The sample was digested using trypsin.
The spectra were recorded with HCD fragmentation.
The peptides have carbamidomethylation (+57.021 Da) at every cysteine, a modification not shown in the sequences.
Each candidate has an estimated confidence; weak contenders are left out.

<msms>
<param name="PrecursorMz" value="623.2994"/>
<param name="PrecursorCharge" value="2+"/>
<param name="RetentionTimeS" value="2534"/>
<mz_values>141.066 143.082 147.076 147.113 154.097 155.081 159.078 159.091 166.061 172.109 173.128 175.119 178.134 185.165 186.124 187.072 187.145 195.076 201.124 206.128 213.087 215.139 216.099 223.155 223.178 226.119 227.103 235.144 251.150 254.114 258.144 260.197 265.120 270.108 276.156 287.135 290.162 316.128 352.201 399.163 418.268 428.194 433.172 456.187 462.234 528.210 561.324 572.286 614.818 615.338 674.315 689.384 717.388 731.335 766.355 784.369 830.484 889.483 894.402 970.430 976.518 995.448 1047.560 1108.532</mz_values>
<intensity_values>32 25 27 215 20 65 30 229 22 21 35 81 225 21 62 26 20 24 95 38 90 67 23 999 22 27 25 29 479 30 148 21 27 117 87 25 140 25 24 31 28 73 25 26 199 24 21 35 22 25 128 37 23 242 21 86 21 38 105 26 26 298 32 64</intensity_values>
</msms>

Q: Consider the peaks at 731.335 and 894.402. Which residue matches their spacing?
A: A difference of 163.067 is observed; it matches tyrosine (Y), residue mass 163.063.

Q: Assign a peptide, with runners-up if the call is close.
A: HITYGPDWEK
Match confidence: near certain, 99%

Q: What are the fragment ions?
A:
  147.113 y1
  276.156 y2
  462.234 y3
  674.315 y5
  731.335 y6
  894.402 y7
  995.448 y8
  1108.532 y9
  251.150 b2
  352.201 b3
  572.286 b5
  784.369 b7
  970.430 b8
  258.144 y2-H2O
  766.355 b7-H2O
  223.155 a2
  155.081 GP internal
  187.145 IT-CO internal
  213.087 PD internal
  215.139 IT internal
  265.120 TY internal
  270.108 GPD internal
  316.128 WE internal
  433.172 YGPD internal
  456.187 GPDW internal
  528.210 PDWE internal
  159.091 Imm-W

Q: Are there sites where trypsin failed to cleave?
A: It has none.